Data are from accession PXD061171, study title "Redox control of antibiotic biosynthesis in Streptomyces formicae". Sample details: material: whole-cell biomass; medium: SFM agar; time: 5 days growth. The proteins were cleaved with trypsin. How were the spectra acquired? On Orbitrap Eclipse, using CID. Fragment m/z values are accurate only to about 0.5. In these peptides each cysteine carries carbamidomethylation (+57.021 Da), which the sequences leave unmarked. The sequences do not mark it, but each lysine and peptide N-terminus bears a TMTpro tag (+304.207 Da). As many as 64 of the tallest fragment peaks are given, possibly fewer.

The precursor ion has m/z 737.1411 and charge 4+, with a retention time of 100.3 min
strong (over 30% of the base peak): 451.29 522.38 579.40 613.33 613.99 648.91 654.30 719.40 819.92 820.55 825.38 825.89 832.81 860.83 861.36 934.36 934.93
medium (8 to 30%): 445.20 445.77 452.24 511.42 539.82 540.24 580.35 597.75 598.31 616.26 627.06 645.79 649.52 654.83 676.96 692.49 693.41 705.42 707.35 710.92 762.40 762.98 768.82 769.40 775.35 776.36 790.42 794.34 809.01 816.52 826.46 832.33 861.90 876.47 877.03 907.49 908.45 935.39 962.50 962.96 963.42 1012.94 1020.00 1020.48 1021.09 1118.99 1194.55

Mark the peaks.
451.29 -> y1, 452.24 -> y1 iso1, 522.38 -> y2, 539.82 -> y8^2, 579.40 -> y3, 580.35 -> y3 iso1, 613.33 -> y9^2, 648.91 -> y10^2, 692.49 -> y4, 705.42 -> y11^2, 707.35 -> b3, 762.40 -> y13^2, 768.82 -> b12^2, 776.36 -> b4-H2O, 794.34 -> b4, 816.52 -> b13-H2O^2, 819.92 -> y14^2, 825.89 -> b13^2, 861.36 -> b14^2, 876.47 -> y15^2, 907.49 -> b5, 908.45 -> b5 iso1, 934.93 -> b15^2, 962.50 -> y17^2, 1020.00 -> y18^2, 1194.55 -> b8

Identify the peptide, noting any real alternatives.
SWESIDGDLDGGLAFGVTELGAK
Est. probability: 99%
Also possible: nothing close

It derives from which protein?
LPXTG cell wall anchor domain-containing protein (KY5_4870c, A0A291QE93), residues 195 to 217.

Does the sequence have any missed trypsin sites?
No site was missed.

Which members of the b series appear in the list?
b3, b4, b5, b8, b12, b13, b14 and b15.

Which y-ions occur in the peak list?
y1, y2, y3, y4, y8, y9, y10, y11, y13, y14, y15, y17 and y18.